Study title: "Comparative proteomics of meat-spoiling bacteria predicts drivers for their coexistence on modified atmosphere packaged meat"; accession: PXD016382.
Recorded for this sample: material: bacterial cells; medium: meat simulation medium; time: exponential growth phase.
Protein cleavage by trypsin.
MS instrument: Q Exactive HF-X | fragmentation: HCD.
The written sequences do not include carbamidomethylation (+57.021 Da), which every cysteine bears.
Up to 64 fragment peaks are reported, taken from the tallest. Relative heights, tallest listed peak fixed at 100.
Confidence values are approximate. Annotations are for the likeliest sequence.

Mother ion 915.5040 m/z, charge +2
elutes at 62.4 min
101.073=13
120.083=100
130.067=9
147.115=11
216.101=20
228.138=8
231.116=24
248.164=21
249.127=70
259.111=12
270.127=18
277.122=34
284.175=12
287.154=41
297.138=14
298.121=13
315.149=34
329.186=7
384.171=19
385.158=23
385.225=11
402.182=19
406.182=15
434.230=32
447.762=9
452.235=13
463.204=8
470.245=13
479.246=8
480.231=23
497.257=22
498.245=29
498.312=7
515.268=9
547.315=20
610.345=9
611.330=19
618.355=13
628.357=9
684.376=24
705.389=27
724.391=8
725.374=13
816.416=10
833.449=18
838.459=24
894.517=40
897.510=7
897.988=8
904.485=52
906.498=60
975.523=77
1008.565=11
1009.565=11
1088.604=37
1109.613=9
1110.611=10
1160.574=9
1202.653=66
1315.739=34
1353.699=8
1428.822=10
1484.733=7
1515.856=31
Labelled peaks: 101.073 [a(1)], 147.115 [y(1)], 216.101 [int. QS], 228.138 [int. LN], 248.164 [y(2)], 287.154 [a(2)], 297.138 [b(2)-H2O], 298.121 [b(2)-NH3], 315.149 [b(2)], 329.186 [int. SALG], 384.171 [b(3)-H2O], 385.158 [b(3)-NH3], 402.182 [b(3)], 434.230 [y(4)], 497.257 [b(4)-H2O], 498.245 [b(4)-NH3], 515.268 [b(4)], 547.315 [y(5)], 610.345 [b(5)-H2O], 611.330 [b(5)-NH3], 618.355 [y(6)], 628.357 [b(5)], 705.389 [y(7)], 724.391 [b(6)-H2O], 725.374 [b(6)-NH3], 816.416 [y(8)-NH3], 833.449 [y(8)], 838.459 [b(7)-NH3], 904.485 [y(9)], 906.498 [prec-H2O^2+], 975.523 [y(10)], 1088.604 [y(11)], 1202.653 [y(12)], 1315.739 [y(13)], 1428.822 [y(14)], 1515.856 [y(15)]
Top hit: QWSLLNLAAQSALGETK - 0.99
Mods: none
Molecular formula: C81H132N22O26
Theoretical neutral mass: 1828.9683 Da
Bonds covered: 14 of 16
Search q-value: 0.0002
Taxon: Carnobacterium maltaromaticum